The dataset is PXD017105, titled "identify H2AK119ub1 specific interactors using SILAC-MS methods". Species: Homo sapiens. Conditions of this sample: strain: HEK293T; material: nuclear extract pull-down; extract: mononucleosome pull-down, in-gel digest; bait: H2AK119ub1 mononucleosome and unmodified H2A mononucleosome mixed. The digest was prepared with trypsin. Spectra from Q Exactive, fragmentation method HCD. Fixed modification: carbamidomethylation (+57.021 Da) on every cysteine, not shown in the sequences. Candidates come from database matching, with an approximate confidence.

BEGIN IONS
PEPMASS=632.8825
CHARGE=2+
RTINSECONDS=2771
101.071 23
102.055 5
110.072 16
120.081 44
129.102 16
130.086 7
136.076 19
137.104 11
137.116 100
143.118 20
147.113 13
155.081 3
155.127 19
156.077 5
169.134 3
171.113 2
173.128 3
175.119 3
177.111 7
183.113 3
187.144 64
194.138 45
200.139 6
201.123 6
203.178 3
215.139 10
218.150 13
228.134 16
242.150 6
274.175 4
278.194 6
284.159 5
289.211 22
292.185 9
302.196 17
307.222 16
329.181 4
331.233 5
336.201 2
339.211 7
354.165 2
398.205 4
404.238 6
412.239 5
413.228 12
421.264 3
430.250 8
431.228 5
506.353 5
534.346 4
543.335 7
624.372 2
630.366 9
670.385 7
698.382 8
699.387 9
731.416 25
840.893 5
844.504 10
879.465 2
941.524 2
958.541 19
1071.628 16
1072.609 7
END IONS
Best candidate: GK(+8)LNITSLQFK(+8) (99%)
Calculated mass: 1263.7522 Da
Protein match: DNA-directed RNA polymerase I subunit RPA43 (POLR1F, Q3B726)
Taxon: Homo sapiens
Order taken from the database: G1-K2
Annotated peaks: imm Q at 101.071, imm F at 120.081, y1-18 at 137.116, y1 at 155.127, b2-17 at 177.111, b2 at 194.138, b3-18 at 289.211, y2 at 302.196, b3 at 307.222, int(NIT) at 329.181, b4-17 at 404.238, y3-17 at 413.228, b4 at 421.264, y3 at 430.250, a5 at 506.353, b5 at 534.346, y4 at 543.335, precursor-17^2 at 624.372, y5 at 630.366, y6 at 731.416, y7 at 844.504, y8-17 at 941.524, y8 at 958.541, y9 at 1071.628